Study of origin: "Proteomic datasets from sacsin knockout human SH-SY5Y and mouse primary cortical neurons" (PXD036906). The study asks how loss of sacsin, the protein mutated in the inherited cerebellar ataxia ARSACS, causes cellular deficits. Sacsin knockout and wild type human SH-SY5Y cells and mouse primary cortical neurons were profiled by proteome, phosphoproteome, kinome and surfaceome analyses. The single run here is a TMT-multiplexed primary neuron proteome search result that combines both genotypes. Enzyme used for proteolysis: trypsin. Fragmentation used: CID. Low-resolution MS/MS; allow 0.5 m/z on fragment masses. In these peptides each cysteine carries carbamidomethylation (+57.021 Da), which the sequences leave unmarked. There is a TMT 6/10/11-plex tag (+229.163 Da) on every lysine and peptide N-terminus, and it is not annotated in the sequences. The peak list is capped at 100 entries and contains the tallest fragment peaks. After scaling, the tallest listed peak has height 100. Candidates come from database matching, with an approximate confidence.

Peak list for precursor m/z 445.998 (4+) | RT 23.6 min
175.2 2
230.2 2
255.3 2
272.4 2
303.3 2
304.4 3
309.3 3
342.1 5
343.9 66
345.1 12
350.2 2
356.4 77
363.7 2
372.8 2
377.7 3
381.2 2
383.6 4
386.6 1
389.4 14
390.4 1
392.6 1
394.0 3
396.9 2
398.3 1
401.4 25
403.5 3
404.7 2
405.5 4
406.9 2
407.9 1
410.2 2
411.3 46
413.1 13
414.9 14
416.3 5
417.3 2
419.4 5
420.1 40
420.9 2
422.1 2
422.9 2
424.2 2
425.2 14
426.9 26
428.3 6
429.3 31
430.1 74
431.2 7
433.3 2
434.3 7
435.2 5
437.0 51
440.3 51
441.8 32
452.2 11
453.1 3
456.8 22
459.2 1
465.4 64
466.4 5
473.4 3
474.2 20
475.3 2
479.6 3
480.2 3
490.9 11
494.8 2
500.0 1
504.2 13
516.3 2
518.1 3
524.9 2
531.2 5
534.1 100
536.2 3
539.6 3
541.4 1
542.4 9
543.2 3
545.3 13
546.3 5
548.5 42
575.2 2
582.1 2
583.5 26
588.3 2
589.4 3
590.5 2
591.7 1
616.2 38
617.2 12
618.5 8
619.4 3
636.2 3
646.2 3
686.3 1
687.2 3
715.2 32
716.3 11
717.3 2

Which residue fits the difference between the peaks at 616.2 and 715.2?
The difference is 99.0, which corresponds to valine (V), residue mass 99.1.

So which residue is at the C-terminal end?
Arginine, R.

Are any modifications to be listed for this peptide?
No modification to report.

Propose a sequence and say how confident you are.
DEAAVHQDGKPR
Conf.: secure
Runners-up: none in contention

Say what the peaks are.
y4(2+) = 343.9 | y7(3+) = 356.4 | y8(3+) = 389.4 | y5(2+) = 401.4 | y9(3+) = 413.1 | b6(2+) = 426.9 | y10(3+) = 437.0 | p-18(4+) = 441.8 | y6(2+) = 465.4 | b2 = 474.2 | b2+i = 475.3 | b7(2+) = 490.9 | b10(3+) = 504.2 | y7(2+) = 534.1 | b3 = 545.3 | b3+i = 546.3 | b8(2+) = 548.5 | y8(2+) = 583.5 | b4 = 616.2 | b4+i = 617.2 | b5 = 715.2 | b5+i = 716.3

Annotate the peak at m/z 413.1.
Peak at m/z 413.1, assigned y9(3+): the last 9 residues (AVHQDGKPR), charge 3+.

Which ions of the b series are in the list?
b2, b3, b4, b5, b6, b7, b8 and b10.

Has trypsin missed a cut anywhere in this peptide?
Count: 0.

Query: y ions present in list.
y4, y5, y6, y7, y8, y9 and y10.